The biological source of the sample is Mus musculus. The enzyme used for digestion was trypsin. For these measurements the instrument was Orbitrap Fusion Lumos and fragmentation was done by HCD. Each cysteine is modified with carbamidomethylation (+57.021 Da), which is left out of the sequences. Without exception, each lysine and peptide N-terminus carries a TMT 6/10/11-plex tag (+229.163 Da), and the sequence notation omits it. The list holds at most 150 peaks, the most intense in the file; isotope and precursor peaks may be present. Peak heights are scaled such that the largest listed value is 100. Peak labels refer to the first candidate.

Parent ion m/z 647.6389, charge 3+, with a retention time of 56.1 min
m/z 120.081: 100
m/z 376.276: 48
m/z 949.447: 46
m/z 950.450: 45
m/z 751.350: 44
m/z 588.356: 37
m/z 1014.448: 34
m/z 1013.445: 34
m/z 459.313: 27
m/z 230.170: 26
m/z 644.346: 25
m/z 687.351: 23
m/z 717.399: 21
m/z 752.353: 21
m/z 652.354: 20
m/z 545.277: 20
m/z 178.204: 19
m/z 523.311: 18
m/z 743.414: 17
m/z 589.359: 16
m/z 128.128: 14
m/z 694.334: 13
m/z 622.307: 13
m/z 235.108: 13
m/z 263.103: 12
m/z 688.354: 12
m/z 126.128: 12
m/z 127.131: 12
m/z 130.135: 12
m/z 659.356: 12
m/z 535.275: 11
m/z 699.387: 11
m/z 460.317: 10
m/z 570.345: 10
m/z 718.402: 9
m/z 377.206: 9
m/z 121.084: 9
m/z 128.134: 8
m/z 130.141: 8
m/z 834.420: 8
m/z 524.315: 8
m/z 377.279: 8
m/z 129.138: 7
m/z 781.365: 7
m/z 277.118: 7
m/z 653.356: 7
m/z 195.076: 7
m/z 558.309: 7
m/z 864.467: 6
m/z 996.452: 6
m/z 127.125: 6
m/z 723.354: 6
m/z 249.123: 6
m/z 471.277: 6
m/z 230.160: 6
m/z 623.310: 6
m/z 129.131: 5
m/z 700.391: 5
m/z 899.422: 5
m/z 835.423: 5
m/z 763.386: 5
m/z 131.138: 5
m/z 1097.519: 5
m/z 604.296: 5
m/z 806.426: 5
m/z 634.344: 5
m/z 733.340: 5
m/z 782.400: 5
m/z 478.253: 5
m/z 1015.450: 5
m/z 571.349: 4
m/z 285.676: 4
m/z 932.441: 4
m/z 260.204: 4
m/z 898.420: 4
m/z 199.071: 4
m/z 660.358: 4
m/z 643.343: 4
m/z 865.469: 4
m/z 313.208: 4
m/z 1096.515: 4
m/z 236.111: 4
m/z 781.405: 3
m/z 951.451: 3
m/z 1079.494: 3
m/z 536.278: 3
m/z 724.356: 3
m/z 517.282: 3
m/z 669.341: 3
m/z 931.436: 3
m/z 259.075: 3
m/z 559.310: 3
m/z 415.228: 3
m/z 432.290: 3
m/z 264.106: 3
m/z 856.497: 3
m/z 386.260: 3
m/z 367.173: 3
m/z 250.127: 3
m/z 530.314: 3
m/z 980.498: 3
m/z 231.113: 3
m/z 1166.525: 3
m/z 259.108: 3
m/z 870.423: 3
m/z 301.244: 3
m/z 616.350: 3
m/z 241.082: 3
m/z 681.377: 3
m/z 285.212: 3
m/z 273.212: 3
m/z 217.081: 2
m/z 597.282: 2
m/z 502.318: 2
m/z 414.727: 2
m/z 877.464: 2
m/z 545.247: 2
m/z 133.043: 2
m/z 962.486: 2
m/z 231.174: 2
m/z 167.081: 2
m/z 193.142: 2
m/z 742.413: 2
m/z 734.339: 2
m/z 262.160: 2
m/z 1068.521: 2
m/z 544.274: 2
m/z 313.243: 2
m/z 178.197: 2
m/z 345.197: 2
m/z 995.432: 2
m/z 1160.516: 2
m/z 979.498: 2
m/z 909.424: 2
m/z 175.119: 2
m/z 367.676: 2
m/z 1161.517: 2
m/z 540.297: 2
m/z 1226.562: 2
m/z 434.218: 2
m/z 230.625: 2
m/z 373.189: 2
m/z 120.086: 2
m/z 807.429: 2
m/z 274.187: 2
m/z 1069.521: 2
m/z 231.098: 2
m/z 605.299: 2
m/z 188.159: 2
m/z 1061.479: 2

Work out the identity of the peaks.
{"376.276": "y1 +K", "523.311": "y2 +M[+15.9949]", "262.160": "y2(2+)", "652.354": "y3 +E", "377.206": "b1 +M[+15.9949]", "478.253": "b2 +T", "535.275": "b3 +G", "622.307": "b4 +S", "751.350": "b5 +E", "898.420": "b6 +F", "1013.445": "b7 +D", "1160.516": "b8 +F", "459.313": "y2-CH4SO", "230.160": "y2-CH4SO(2+)", "588.356": "y3-CH4SO", "634.344": "y3-H2O", "717.399": "y4-CH4SO", "763.386": "y4-H2O", "864.467": "y5-CH4SO", "979.498": "y6-CH4SO", "471.277": "b3-CH4SO", "558.309": "b4-CH4SO", "604.296": "b4-H2O", "687.351": "b5-CH4SO", "733.340": "b5-H2O", "834.420": "b6-CH4SO", "949.447": "b7-CH4SO", "995.432": "b7-H2O", "1096.515": "b8-CH4SO", "723.354": "a5", "870.423": "a6", "120.081": "immonium F", "230.170": "cleaved tag", "126.128": "tag reporter", "127.125": "tag reporter", "127.131": "tag reporter", "128.128": "tag reporter", "128.134": "tag reporter", "129.131": "tag reporter", "129.138": "tag reporter", "130.135": "tag reporter", "130.141": "tag reporter", "131.138": "tag reporter", "121.084": "immonium F M+1", "377.279": "y1 M+1", "460.317": "y2-CH4SO M+1", "524.315": "y2 M+1", "536.278": "b3 M+1", "559.310": "b4-CH4SO M+1", "589.359": "y3-CH4SO M+1", "605.299": "b4-H2O M+1", "623.310": "b4 M+1", "653.356": "y3 M+1", "688.354": "b5-CH4SO M+1", "718.402": "y4-CH4SO M+1", "724.356": "a5 M+1", "734.339": "b5-H2O M+1", "752.353": "b5 M+1", "835.423": "b6-CH4SO M+1", "865.469": "y5-CH4SO M+1", "950.450": "b7-CH4SO M+1", "951.451": "b7-CH4SO M+2", "1014.448": "b7 M+1", "1015.450": "b7 M+2", "1097.519": "b8-CH4SO M+1", "1161.517": "b8 M+1"}

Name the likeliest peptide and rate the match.
M[+15.9949]TGSEFDFEEM[+15.9949]K, 0.99
Likely also present: DAEVVLCGGTESM[+15.9949]SQSPYCVR (4+), giving y1 175.119, y2 274.187, y3 434.218, b3 545.277, y4 597.282, b4 644.346, y5 694.334, b5 743.414, y6 781.365, b6 856.497, y7 909.424, y8 996.452